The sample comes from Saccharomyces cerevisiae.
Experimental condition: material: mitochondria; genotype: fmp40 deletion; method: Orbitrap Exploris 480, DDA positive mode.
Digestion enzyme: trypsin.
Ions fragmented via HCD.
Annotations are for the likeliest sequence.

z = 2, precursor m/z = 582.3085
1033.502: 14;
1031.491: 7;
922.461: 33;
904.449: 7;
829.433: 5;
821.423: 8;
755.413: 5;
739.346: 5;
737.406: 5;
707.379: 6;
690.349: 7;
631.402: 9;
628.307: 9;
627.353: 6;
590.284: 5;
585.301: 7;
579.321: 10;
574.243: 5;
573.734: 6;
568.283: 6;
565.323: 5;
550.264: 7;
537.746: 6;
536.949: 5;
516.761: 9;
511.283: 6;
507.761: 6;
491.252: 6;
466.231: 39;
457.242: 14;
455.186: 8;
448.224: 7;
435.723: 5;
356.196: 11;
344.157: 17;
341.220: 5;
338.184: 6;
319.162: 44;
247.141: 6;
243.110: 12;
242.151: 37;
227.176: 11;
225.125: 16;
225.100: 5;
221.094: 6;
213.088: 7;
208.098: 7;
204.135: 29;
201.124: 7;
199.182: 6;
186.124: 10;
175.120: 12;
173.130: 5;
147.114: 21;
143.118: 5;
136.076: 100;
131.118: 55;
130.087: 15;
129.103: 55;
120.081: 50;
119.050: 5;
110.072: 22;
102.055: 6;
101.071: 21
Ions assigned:
* 147.114 = y1
* 204.135 = y2
* 319.162 = y3
* 466.231 = y4
* 579.321 = y5
* 707.379 = y6
* 821.423 = y7
* 922.461 = y8
* 242.151 = b2
* 457.242 = b4
* 585.301 = b5
* 129.103 = y1-H2O
* 130.087 = y1-NH3
* 186.124 = y2-H2O
* 448.224 = y4-H2O
* 690.349 = y6-NH3
* 904.449 = y8-H2O
* 1033.502 = y9-NH3
* 516.761 = y9-H2O^2+
* 225.125 = b2-NH3
* 243.110 = int NQ
* 344.157 = int QTN
* 356.196 = int NQI
* 101.071 = imm Q
* 120.081 = imm F
Candidate: LQTNQIFN[+0.9840]GK, probability 0.99
PTMs: deamidation on N8; Chemical formula: C51H82N14O17; Intensity explained: 55%; Backbone bonds with an ion: 8 of 9; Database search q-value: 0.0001; Species: Saccharomyces cerevisiae; Residues the ladder does not order: L1-Q2